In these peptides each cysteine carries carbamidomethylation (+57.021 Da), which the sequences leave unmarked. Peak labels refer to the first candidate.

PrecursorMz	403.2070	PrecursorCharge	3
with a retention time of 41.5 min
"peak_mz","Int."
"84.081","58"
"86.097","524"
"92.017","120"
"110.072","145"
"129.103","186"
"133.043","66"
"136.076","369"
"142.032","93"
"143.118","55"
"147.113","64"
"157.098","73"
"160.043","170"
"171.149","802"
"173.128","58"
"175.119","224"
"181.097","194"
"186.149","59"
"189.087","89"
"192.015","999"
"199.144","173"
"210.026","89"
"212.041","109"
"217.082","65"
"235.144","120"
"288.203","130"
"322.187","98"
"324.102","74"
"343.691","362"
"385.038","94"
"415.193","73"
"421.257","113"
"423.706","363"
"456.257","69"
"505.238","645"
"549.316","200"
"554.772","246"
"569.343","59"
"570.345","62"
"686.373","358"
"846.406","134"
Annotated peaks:
y(1): 175.119
y(2): 322.187
y(3): 421.257
y(4): 549.316
y(5): 686.373
y(5)(2+): 343.691
y(6): 846.406
y(6)(2+): 423.706
y(7)(2+): 505.238
y(8)(2+): 554.772
b(2): 199.144
y(6)-NH3(2+): 415.193
a(2): 171.149
internal YC: 324.102
imm(H): 110.072
imm(C(cam)): 133.043
imm(Y): 136.076
Top hit: VVYCHQVFR (0.99)
Molecular formula: C55H82N16O13S; Explained intensity: 56%; Cleavages seen: 8 of 8; Protein match: Mig-6 (WBGene00097611, A0A2A6CGP6); Protein's organism: Pristionchus pacificus; Precursor neutral mass: 1206.599 Da

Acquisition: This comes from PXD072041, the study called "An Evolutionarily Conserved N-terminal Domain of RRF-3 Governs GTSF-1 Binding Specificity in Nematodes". Species in the dataset: Caenorhabditis briggsae and Pristionchus pacificus. Conditions of this sample: material: whole animals (gravid adults); genotype: wild type; treatment: IgG control (rabbit IgG); time: adult; extract: immunoprecipitation. Protease for the digest: trypsin. Precursors were fragmented using HCD; instrument: Q Exactive Plus.